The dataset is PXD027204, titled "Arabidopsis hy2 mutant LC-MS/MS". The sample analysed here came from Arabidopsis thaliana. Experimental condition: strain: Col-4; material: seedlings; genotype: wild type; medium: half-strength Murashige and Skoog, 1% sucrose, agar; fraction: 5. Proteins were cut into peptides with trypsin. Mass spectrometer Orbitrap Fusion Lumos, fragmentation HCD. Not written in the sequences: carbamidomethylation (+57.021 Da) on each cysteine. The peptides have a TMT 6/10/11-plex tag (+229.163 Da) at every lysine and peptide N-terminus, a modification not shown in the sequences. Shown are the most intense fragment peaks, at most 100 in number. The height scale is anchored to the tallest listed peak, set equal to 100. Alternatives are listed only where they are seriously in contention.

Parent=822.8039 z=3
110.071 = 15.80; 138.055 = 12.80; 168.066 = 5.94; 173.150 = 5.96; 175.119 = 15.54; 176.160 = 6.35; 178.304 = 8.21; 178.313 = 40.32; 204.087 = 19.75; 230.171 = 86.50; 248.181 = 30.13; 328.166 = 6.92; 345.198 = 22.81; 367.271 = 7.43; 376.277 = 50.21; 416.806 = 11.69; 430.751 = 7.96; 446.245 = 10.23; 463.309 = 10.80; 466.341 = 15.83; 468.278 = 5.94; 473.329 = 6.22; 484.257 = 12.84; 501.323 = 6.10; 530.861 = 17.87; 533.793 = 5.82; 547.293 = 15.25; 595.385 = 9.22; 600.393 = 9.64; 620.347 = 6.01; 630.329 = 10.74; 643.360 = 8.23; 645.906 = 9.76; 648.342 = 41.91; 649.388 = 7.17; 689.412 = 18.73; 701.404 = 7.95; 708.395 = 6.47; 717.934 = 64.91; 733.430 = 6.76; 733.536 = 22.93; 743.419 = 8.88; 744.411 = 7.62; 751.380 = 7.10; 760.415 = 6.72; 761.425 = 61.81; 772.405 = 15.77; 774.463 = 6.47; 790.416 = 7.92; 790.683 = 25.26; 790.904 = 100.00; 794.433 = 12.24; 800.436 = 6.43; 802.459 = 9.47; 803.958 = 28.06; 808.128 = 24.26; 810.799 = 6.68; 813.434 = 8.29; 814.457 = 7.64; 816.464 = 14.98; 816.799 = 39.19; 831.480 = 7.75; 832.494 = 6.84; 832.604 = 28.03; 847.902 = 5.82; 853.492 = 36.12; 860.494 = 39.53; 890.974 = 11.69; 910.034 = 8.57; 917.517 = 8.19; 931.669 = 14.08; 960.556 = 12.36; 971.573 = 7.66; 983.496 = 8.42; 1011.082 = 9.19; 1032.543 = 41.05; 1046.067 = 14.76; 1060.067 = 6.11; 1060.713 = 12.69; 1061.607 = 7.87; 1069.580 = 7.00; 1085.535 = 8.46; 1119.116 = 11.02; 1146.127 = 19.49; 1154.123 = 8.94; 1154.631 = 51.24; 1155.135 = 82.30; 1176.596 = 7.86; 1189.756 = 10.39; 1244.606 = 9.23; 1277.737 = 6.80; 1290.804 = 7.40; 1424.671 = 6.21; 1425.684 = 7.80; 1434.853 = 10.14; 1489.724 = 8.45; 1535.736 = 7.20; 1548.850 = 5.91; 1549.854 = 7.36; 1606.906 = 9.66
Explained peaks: 230.171 [intact tag] | 345.198 [b1] | 367.271 [y2²⁺] | 376.277 [y1] | 416.806 [y3²⁺] | 446.245 [b2] | 466.341 [y4²⁺] | 530.861 [y5²⁺] | 547.293 [b3] | 595.385 [y6²⁺] | 620.347 [a4] | 630.329 [b4-H2O] | 645.906 [y7²⁺] | 648.342 [b4] | 717.934 [y9²⁺] | 733.430 [a5] | 733.536 [y2] | 743.419 [b5-H2O] | 761.425 [b5] | 803.958 [y11²⁺] | 816.799 [prec-H2O³⁺] | 832.494 [a6] | 832.604 [y3] | 853.492 [y12²⁺] | 860.494 [b6] | 910.034 [y13²⁺] | 917.517 [b7] | 931.669 [y4] | 960.556 [y14²⁺] | 1011.082 [y15²⁺] | 1032.543 [b8] | 1046.067 [b16²⁺] | 1060.713 [y5] | 1061.607 [y16²⁺] | 1176.596 [b10] | 1189.756 [y6] | 1290.804 [y7] | 1434.853 [y9] | 1535.736 [b13] | 1606.906 [y11]
Shortlist:
- DTTTIVGDGSTEEVVKK [confident]
PTMs: only the fixed ones
Calculated mass: 2465.3833 Da
Error: +2.6 ppm
Bonds covered: 15 of 16
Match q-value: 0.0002